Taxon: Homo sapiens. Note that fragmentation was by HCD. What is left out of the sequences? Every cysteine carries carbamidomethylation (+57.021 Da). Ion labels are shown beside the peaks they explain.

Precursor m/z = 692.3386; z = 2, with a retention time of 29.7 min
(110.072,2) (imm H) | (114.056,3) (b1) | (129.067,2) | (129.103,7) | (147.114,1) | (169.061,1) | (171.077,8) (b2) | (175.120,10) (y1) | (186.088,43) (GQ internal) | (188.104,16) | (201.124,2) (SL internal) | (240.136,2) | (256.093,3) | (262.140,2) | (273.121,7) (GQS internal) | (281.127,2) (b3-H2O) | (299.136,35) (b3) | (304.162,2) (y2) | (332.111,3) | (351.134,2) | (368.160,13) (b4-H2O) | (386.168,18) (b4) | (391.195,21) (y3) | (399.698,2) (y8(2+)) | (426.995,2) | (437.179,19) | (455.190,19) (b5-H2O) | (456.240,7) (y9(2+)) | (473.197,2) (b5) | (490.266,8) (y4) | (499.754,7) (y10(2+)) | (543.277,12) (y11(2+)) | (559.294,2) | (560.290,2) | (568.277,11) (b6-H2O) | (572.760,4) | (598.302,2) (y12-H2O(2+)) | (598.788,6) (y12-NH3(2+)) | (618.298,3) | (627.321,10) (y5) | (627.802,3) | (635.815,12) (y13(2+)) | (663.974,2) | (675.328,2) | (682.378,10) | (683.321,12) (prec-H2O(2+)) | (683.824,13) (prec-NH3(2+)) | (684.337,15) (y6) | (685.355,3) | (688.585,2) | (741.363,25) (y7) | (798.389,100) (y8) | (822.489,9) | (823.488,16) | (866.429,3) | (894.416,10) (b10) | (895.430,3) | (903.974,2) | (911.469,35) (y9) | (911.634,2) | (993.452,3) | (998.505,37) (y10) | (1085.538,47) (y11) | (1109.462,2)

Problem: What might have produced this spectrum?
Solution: (ac)-AGQSSLGGGHVSER
Confidence: 0.99